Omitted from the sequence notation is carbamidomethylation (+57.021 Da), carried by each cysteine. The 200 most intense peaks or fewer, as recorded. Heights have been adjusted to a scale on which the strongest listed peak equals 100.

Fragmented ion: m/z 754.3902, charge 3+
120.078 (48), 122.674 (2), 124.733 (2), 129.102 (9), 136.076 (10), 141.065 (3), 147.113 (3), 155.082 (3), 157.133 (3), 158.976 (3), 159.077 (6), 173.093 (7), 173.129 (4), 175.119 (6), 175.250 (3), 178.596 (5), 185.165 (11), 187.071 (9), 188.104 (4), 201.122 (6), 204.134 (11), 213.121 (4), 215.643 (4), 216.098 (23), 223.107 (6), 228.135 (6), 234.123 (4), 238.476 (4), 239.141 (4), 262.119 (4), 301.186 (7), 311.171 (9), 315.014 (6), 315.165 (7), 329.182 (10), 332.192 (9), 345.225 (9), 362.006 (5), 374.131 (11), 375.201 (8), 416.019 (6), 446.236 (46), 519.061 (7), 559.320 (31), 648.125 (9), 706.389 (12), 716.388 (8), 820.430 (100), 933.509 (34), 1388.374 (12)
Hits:
* NTLAQSGGLGSNDLINFLNQGK | probable
Modifications: none; Chemical formula: C96H157N29O34; Matched intensity: 62%; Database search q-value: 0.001; Protein: Merozoite surface protein 9 (MSP9, Q8I5D2); Position in protein: 312-333; Protein's organism: Plasmodium falciparum; Observed mass: 2260.149 Da; Order not fixed by the main ion series: N1-T2, A4-L14
Interpreted peaks: 129.10 is y1-H2O | 147.11 is y1 | 188.10 is a2 | 204.13 is y2 | 216.10 is b2 | 228.14 is int(IN) | 234.12 is int(NF-CO) | 262.12 is int(NF) | 301.19 is a3 | 311.17 is b3-H2O | 315.17 is y3-NH3 | 329.18 is b3 | 332.19 is y3 | 374.13 is int(GSND) | 375.20 is int(INF) | 446.24 is y4 | 559.32 is y5 | 706.39 is y6 | 820.43 is y7 | 933.51 is y8

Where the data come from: Organism: Plasmodium falciparum 3D7. Experimental condition: strain: 3D7; material: schizont-stage parasites (saponin-lysed infected erythrocytes); treatment: vehicle (DMSO); time: 11 hours labelling, 34 to 45 hours post-invasion; medium: RPMI 1640 with Albumax II; extract: YnMyr-labelled proteins, neutravidin enriched. The sample was digested using trypsin. The data come from Q Exactive.